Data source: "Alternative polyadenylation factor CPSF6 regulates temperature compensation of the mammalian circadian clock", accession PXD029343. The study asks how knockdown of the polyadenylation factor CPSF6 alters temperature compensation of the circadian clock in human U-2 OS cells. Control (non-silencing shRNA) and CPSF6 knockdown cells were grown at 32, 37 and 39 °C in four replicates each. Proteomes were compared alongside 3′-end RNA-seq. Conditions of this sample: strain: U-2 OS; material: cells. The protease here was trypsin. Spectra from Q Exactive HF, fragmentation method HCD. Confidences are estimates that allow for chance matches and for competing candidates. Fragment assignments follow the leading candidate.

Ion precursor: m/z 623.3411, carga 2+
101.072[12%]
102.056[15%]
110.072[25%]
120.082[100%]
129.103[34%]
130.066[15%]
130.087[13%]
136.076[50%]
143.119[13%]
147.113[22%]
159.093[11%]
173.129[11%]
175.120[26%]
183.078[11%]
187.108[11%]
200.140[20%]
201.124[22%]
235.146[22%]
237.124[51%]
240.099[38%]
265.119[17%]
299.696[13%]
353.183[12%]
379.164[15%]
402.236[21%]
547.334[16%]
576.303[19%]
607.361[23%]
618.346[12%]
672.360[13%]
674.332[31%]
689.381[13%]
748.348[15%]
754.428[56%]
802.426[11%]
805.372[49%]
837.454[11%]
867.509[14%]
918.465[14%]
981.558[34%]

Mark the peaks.
y1 = 175.120; y5 = 607.361; y6 = 754.428; y7 = 867.509; y8 = 981.558; b2 = 265.119; b3 = 379.164; a2 = 237.124; immonium F = 120.082; immonium Y = 136.076

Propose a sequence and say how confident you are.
{"TYNIFAITFR": 0.99}

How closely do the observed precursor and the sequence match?
The mass error is +9.9 ppm, as the calculated m/z is 623.3350.

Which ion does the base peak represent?
m/z 120.082 is labelled immonium F, which refers to the immonium ion of phenylalanine.

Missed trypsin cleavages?
No missed sites.